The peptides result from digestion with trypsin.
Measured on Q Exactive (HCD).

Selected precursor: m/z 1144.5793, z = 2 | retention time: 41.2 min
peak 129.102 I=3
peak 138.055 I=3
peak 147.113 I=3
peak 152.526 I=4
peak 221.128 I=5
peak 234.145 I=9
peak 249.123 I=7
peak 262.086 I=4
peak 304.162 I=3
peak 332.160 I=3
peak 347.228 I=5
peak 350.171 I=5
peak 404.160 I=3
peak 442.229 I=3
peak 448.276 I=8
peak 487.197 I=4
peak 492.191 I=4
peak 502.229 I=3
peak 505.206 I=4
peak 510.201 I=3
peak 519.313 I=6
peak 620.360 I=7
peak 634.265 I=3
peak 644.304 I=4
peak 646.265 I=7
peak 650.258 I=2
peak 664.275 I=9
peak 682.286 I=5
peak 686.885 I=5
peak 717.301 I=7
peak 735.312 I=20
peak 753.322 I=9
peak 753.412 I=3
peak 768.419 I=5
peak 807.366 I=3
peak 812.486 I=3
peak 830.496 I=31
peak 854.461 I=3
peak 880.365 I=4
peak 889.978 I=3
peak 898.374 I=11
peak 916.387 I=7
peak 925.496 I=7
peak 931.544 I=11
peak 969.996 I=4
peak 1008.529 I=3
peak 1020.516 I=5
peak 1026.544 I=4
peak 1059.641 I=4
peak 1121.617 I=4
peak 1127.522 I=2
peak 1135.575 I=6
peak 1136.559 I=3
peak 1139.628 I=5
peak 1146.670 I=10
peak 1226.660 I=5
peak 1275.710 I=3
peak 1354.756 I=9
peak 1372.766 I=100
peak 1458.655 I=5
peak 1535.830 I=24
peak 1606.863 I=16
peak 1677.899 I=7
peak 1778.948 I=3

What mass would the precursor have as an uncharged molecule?
Neutral mass: 2287.144 Da; formula: (m/z − 1.00728) × 2.

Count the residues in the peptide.
Its length is 21 residues.

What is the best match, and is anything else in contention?
1. TFTC[Carbamidomethyl]TAAYPESKTPLTATLSK (0.99)

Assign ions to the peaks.
y1-18 at 129.102 | y1 at 147.113 | a2 at 221.128 | y2 at 234.145 | b2 at 249.123 | internal TC[Carbamidomethyl] at 262.086 | b3-18 at 332.160 | y3 at 347.228 | b3 at 350.171 | internal C[Carbamidomethyl]TAA at 404.160 | internal PESK at 442.229 | y4 at 448.276 | b4-18 at 492.191 | b4 at 510.201 | y5 at 519.313 | y6 at 620.360 | b6-18 at 664.275 | b6 at 682.286 | y13^2 at 686.885 | b7-18 at 735.312 | b7 at 753.322 | y14^2 at 768.419 | y8-18 at 812.486 | y8 at 830.496 | y17^2 at 889.978 | b8-18 at 898.374 | b8 at 916.387 | y9 at 931.544 | y18^2 at 969.996 | y19^2 at 1020.516 | y10 at 1059.641 | parent-18^2 at 1135.575 | y11 at 1146.670 | y12 at 1275.710 | y13-18 at 1354.756 | y13 at 1372.766 | b13 at 1458.655 | y14 at 1535.830 | y15 at 1606.863 | y16 at 1677.899 | y17 at 1778.948

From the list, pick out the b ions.
b2, b3, b4, b6, b7, b8 and b13.

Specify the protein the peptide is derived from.
Immunoglobulin heavy constant alpha 1 (IGHA1, P01876), residues 201 to 221.

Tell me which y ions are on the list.
y1, y2, y3, y4, y5, y6, y8, y9, y10, y11, y12, y13, y14, y15, y16, y17, y18 and y19.

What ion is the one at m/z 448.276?
The ion observed at m/z 448.276 is y4. It represents the last 4 residues (TLSK), charge 1+.